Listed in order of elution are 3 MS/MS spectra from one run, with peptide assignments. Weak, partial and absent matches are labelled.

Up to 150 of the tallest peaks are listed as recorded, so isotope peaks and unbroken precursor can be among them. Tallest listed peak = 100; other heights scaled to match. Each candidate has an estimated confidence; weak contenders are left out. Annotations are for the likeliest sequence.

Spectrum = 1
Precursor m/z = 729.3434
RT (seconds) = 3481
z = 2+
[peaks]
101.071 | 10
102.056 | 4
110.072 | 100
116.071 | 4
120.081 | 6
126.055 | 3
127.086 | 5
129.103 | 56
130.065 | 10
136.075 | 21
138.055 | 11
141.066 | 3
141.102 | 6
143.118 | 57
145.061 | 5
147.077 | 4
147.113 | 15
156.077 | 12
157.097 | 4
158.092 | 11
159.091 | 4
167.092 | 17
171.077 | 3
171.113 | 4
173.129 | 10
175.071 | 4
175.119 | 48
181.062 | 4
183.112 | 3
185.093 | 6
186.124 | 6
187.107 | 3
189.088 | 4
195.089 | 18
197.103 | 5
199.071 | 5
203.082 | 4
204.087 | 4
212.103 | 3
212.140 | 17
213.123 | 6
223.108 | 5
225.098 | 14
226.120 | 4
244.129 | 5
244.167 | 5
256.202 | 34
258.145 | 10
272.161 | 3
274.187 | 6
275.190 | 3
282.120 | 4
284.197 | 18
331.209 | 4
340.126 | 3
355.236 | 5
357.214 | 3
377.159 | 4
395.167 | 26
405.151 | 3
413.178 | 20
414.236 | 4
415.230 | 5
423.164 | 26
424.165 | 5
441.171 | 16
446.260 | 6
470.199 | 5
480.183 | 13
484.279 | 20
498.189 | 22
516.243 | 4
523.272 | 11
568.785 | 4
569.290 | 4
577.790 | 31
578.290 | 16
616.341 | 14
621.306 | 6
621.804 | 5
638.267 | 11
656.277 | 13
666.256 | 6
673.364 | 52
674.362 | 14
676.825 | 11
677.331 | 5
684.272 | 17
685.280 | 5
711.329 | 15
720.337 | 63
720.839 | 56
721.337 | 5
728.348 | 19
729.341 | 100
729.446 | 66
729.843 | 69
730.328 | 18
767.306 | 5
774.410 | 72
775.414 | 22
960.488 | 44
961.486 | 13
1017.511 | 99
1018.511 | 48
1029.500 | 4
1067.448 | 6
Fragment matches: 102.056 a1, 110.072 immonium H, 129.103 int(GV-28), 147.077 int(SS-28), 157.097 int(GV), 158.092 y1-17, 159.091 immonium W, 167.092 int(HG-28), 175.071 int(SS), 175.119 y1, 185.093 int(PS), 189.088 a2, 195.089 int(HG), 197.103 int(SH-28), 199.071 b2-18, 225.098 int(SH), 258.145 int(TGV), 274.187 y2, 282.120 int(SHG), 331.209 y3, 413.178 a4, 415.230 y4-17, 423.164 b4-18, 424.165 b4-18 13C, 441.171 b4, 470.199 b9^2, 480.183 b5-18, 498.189 b5, 568.785 y11-18^2, 569.290 y11-18^2 13C, 577.790 y11^2, 578.290 y11^2 13C, 616.341 y6, 621.306 y12^2, 621.804 y12^2 13C, 656.277 a6, 666.256 b6-18, 673.364 y7, 674.362 y7 13C, 684.272 b6, 685.280 b6 13C, 720.337 parent-18^2, 720.839 parent-18^2 13C, 721.337 parent-18^2 13C2, 729.341 parent^2, 729.843 parent^2 13C, 767.306 b7-18, 774.410 y8, 775.414 y8 13C, 960.488 y9, 961.486 y9 13C, 1017.511 y10, 1018.511 y10 13C
Top candidate: ESSHGWTGPSTGVR
Confidence in the match: 0.99
Calculated monoisotopic mass: 1456.6695 Da
Cleavages seen: 11 of 13
Order taken from the database: E1-S2, S10-T11

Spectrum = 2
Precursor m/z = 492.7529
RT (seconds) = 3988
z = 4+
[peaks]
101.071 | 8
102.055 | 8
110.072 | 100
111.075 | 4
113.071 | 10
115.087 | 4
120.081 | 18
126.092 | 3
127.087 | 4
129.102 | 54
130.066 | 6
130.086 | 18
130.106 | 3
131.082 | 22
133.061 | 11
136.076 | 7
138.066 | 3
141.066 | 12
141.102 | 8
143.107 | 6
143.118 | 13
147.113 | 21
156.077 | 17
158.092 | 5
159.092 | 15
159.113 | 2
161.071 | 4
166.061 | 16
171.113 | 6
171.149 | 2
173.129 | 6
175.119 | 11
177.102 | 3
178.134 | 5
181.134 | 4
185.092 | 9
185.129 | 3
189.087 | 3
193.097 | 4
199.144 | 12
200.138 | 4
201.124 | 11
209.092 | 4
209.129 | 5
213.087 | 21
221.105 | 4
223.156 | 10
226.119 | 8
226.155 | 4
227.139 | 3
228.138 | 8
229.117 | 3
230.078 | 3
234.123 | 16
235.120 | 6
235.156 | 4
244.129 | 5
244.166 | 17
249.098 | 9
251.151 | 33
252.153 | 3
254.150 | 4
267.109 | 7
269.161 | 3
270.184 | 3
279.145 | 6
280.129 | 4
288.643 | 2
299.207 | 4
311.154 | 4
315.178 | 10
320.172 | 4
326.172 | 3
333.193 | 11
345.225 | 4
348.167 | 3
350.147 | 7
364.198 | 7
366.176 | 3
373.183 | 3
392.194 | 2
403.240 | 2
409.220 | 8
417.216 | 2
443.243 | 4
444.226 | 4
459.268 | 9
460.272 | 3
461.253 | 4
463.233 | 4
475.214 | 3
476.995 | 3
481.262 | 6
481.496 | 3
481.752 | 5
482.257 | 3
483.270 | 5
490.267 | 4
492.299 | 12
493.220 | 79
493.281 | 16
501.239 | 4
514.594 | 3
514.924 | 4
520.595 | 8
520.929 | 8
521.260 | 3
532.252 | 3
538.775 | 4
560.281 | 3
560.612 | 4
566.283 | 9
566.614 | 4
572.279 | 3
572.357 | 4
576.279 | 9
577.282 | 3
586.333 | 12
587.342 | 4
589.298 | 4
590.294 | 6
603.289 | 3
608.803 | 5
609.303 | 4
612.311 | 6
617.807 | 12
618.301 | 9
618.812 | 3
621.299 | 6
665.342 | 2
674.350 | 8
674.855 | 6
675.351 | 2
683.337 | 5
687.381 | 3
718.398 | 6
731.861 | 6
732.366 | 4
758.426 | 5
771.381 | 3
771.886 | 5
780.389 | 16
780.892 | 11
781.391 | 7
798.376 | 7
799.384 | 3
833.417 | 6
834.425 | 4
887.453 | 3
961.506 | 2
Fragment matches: 101.071 immonium Q, 102.055 immonium E, 110.072 immonium H, 111.075 immonium H 13C, 129.102 y1-18, 130.086 y1-17, 130.106 y1-18 13C, 131.082 a1, 147.113 y1, 159.092 immonium W, 244.166 a2, 254.150 b2-18, 311.154 b5^2, 326.172 int(PDL), 333.193 y2, 350.147 int(HPD), 409.220 b3, 417.216 y6^2, 443.243 y3-18, 444.226 y3-17, 461.253 y3, 463.233 int(LHPD), 481.262 y7^2, 520.595 y13^3, 520.929 y13^3 13C, 521.260 y13^3 13C2, 538.775 y8^2, 566.283 y14^3, 566.614 y14^3 13C, 572.279 y4-18, 589.298 y9^2, 590.294 y4, 603.289 b5-18, 608.803 y10-18^2, 609.303 y10-18^2 13C, 617.807 y10^2, 621.299 b5, 665.342 y11-18^2, 674.350 y11^2, 674.855 y11^2 13C, 675.351 y11^2 13C2, 731.861 y12^2, 732.366 y12^2 13C, 771.381 y13-18^2, 771.886 y13-18^2 13C, 780.389 y13^2, 780.892 y13^2 13C, 781.391 y13^2 13C2, 833.417 y6, 834.425 y6 13C, 961.506 y7
Top candidate: (cam)-TLHPDLGTDKDKEQWK
Confidence in the match: 0.65
Other contenders: TLH(cam)PDLGTDKDKEQWK - 0.05; something unlisted - 0.30
The doubt is over which residue is modified.

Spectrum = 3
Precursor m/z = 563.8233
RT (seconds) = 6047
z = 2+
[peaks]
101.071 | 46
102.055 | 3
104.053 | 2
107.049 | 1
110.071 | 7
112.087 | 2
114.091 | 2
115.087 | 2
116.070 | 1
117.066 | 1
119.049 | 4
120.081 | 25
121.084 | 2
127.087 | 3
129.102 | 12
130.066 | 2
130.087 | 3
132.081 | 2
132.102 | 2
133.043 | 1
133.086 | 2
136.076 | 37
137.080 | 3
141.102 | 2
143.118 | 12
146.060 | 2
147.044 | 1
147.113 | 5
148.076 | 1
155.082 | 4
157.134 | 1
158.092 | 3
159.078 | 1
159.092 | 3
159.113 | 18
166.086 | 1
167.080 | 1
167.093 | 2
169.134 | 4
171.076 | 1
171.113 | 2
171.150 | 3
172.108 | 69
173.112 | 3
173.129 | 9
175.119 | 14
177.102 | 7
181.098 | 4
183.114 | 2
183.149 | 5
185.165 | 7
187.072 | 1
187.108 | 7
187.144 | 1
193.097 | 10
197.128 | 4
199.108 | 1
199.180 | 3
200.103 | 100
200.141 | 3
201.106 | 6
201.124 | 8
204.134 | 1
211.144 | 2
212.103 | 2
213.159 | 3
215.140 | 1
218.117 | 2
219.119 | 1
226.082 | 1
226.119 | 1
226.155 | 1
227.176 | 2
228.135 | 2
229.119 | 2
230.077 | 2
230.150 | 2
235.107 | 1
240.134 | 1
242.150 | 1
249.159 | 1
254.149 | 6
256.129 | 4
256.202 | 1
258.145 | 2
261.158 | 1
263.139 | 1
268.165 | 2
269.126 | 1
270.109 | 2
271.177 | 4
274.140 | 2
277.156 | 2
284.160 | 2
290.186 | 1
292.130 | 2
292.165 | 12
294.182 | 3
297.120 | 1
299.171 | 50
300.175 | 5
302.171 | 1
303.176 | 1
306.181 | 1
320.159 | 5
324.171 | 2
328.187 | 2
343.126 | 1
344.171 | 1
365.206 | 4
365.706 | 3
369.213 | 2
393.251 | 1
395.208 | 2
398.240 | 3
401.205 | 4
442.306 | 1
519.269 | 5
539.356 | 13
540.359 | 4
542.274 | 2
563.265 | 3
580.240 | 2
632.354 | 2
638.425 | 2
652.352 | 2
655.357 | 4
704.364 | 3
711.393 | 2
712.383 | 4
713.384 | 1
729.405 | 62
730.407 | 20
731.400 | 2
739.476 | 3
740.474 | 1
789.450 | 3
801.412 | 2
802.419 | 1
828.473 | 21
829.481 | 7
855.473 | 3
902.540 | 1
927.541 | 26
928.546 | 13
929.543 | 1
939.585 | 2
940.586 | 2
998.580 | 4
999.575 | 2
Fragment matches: 101.071 a1, 112.087 immonium R-17, 143.118 int(AV-28), 158.092 y1-17, 159.078 int(GT), 159.092 immonium W, 169.134 int(VP-28), 171.113 int(AV), 172.108 a2, 173.112 a2 13C, 175.119 y1, 183.149 int(PL-28), 197.128 int(VP), 200.103 b2, 201.106 b2 13C, 211.144 int(PL), 268.165 int(PLG), 271.177 a3, 299.171 b3, 300.175 b3 13C, 344.171 y2-17, 365.206 y6^2, 365.706 y6^2 13C, 369.213 int(PLGT), 398.240 b4, 519.269 y4, 632.354 y5, 711.393 y6-18, 712.383 y6-17, 713.384 y6-17 13C, 729.405 y6, 730.407 y6 13C, 828.473 y7, 829.481 y7 13C, 927.541 y8, 928.546 y8 13C, 929.543 y8 13C2, 998.580 y9, 999.575 y9 13C
Top candidate: (cam)-AAVVPLGTWR
Confidence in the match: 0.85
Other contenders: something unlisted - 0.15
Calculated monoisotopic mass: 1125.6295 Da
Cleavages seen: 7 of 9
Order taken from the database: G7-W9

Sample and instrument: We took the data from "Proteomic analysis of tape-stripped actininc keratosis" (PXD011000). Sample from Homo sapiens. The study evaluates tape stripping of the stratum corneum as a non-invasive way to profile the skin proteome in actinic keratosis. Tape strips from lesional and normal skin of five patients were analysed by label-free LC-MS/MS, each in two technical replicate injections. Recorded for this sample: material: skin stratum corneum (tape strip); clinical group: actinic keratosis lesion. Digestion enzyme: trypsin. For these measurements the instrument was Q Exactive and fragmentation was done by HCD.